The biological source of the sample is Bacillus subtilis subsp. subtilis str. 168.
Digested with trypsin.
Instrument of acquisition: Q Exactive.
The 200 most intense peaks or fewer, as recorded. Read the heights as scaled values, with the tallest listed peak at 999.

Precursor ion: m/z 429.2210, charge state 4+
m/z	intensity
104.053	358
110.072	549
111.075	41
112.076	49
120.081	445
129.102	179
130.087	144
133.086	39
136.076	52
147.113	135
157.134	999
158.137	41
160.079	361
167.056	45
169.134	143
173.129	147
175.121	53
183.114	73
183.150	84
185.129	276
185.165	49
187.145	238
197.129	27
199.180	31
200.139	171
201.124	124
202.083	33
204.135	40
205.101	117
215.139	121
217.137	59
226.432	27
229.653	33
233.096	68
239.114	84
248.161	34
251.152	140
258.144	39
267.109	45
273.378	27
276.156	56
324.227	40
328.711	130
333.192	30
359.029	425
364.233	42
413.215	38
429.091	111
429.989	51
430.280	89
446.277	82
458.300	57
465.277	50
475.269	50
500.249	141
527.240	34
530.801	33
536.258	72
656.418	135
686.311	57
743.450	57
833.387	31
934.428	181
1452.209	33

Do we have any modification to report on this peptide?
No modifications to list.

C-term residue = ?
K, lysine.

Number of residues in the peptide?
Number of residues: 15.

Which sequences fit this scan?
ALMTLLHTFADSHEK
Match probability: 99%

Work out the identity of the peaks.
147.113 y1, 276.156 y2, 413.215 y3, 500.249 y4, 686.311 y6, 833.387 y7, 934.428 y8, 185.129 b2, 129.102 y1-H2O, 130.087 y1-NH3, 258.144 y2-H2O, 527.240 y9-H2O++, 157.134 a2, 187.145 internal TL-CO, 197.129 internal TL-H2O, 205.101 internal MT-CO, 215.139 internal TL, 233.096 internal MT, 239.114 internal HT, 251.152 internal LH, 267.109 internal HE, 364.233 internal LLH, 104.053 imm. M, 110.072 imm. H, 120.081 imm. F, 111.075 imm. H isotope, 158.137 a2 isotope

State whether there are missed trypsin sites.
Missed sites: 0.

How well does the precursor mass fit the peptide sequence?
m/z (calc) = 429.2212; error = -0.4 ppm.

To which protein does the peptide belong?
Uncharacterized protein YceG (yceG, O34809), residues 132 to 146.

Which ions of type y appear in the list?
y1, y2, y3, y4, y6, y7 and y8.